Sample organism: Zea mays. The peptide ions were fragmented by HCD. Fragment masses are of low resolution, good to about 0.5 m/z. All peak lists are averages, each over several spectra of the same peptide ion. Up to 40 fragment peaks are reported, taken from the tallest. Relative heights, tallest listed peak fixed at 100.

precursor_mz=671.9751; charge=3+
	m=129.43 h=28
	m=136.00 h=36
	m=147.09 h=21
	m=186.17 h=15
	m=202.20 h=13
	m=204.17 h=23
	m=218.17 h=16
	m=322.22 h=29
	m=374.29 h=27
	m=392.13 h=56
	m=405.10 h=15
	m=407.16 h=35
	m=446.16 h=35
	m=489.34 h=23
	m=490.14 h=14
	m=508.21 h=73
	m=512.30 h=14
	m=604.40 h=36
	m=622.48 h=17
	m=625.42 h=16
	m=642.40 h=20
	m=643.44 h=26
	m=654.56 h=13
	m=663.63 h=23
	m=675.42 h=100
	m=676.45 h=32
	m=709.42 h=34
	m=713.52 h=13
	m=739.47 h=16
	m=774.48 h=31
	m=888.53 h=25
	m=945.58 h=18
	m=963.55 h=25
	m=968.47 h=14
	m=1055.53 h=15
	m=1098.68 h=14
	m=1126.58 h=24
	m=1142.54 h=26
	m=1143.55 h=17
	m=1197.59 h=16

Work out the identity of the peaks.
y1 147.09; y2 204.17; y4 374.29; y5 489.34; y6 604.40; y7 675.42; y8 774.48; y9 888.53; b5 512.30; b6 625.42; b7 739.47; b9 968.47; b11 1126.58; y2-H2O 186.17; b4-H2O 407.16; y7 isotope 676.45

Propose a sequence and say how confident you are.
AESHSINNDGTNVADDGLGK
Probability: 0.99

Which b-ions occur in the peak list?
b5, b6, b7, b9 and b11.

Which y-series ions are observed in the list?
y1, y2, y4, y5, y6, y7, y8 and y9.

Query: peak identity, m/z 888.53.
m/z 888.53 is assigned as y9, that is, the last 9 residues (NVADDGLGK), charge 1+.

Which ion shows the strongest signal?
The annotation at m/z 675.42 is y7, which stands for the last 7 residues (ADDGLGK), charge 1+.